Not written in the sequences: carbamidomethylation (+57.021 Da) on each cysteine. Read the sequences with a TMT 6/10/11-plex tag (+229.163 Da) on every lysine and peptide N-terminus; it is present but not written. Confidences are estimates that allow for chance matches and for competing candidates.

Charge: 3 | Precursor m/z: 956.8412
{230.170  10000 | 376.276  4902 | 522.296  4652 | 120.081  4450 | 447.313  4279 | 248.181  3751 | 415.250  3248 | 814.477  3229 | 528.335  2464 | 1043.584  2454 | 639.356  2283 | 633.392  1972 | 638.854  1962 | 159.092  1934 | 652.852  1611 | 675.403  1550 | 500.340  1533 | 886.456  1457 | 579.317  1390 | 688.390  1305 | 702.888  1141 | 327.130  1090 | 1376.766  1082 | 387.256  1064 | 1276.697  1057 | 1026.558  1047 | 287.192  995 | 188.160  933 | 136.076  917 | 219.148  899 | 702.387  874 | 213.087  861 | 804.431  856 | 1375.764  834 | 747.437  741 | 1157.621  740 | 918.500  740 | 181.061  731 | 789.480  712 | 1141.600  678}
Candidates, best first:
- GQIFRPDNFVFGQSGAGNNWAK [high]
Mods: only the fixed ones | Monoisotopic mass: 2867.4873 Da | Precursor error: +5.0 ppm | Bond coverage: 14 of 21 | Observed mass: 2867.502 Da | Order taken from the database: R5-D7, F11-G12, Q13-A16, G17-N18
Matched peaks:
- 120.081: imm(F)
- 159.092: imm(W)
- 213.087: internal PD
- 230.170: tag ion
- 287.192: b(1)
- 327.130: internal PDN
- 376.276: y(1)
- 387.256: a(2)
- 415.250: b(2)
- 447.313: y(2)
- 500.340: a(3)
- 522.296: b(7) 2+
- 528.335: b(3)
- 579.317: b(8) 2+
- 633.392: y(3)
- 652.852: b(9) 2+
- 675.403: b(4)
- 702.387: b(10) 2+
- 702.888: b(10) 2+ M+1
- 747.437: y(4)
- 804.431: b(12) 2+
- 814.477: b(5)-NH3
- 918.500: y(6)
- 1026.558: b(7)-NH3
- 1043.584: b(7)
- 1157.621: b(8)

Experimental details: The sample was taken from Mus musculus. Sample details: material: spinal cord, Triton X-100 insoluble fraction; extract: 0.5% Triton X-100 insoluble fraction. Peptides were produced with trypsin as the protease. The instrument was Orbitrap Fusion Lumos.